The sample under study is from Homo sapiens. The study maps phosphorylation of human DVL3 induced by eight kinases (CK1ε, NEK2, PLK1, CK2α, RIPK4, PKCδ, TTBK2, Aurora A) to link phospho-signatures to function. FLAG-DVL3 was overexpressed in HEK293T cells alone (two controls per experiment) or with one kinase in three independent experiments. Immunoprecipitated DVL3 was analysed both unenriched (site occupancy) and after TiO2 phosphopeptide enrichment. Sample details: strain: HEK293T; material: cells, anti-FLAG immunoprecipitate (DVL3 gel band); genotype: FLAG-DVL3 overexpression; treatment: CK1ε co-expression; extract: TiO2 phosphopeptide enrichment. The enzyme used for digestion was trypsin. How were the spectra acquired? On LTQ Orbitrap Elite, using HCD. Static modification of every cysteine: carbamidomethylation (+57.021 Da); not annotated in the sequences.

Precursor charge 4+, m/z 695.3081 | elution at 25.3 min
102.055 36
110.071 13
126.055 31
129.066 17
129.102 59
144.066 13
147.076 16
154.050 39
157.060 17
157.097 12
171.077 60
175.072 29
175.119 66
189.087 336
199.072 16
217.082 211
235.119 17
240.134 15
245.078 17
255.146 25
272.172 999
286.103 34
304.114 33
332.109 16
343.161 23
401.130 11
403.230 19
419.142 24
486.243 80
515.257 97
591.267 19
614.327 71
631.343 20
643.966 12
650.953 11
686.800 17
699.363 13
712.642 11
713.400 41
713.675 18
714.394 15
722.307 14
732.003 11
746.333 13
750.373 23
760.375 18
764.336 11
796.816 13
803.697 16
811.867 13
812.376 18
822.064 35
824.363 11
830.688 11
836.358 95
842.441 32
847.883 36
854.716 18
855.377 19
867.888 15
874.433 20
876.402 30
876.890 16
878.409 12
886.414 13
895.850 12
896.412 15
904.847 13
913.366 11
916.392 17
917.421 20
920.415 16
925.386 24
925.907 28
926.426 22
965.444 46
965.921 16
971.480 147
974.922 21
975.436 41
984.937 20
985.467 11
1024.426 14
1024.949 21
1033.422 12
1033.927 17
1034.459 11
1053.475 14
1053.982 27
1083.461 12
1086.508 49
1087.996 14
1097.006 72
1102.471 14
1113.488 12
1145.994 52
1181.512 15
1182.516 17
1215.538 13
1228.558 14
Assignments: 102.055 imm. E | 110.071 imm. H | 129.066 int GA | 129.102 int VG-CO | 157.097 int VG | 175.119 y1 | 189.087 a2 | 199.072 b2-H2O | 217.082 b2 | 255.146 y2-NH3 | 272.172 y2 | 286.103 b3-H2O | 304.114 b3 | 343.161 int VGAD | 515.257 y5 | 591.267 b11-H3PO4 2+ | 614.327 y6 | 713.400 y7 | 722.307 b19 3+ | 750.373 y14 2+ | 796.816 b14 2+ | 836.358 b23 3+ | 842.441 y8 | 854.716 y23 3+ | 895.850 b16-H2O 2+ | 904.847 b16 2+ | 975.436 b9 | 1024.426 b18-H2O 2+ | 1033.422 b18 2+ | 1033.927 b18 2+ 13C | 1181.512 b11-H3PO4 | 1182.516 b11-H3PO4 13C
Hits:
* SESGTDLREHS[Phospho]PSESEKEVVGADPR, 0.95
Error: -3.9 ppm | Matched intensity: 61% | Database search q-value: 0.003 | Source protein: Transcriptional repressor NF-X1 (NFX1, Q12986) | Taxon: Homo sapiens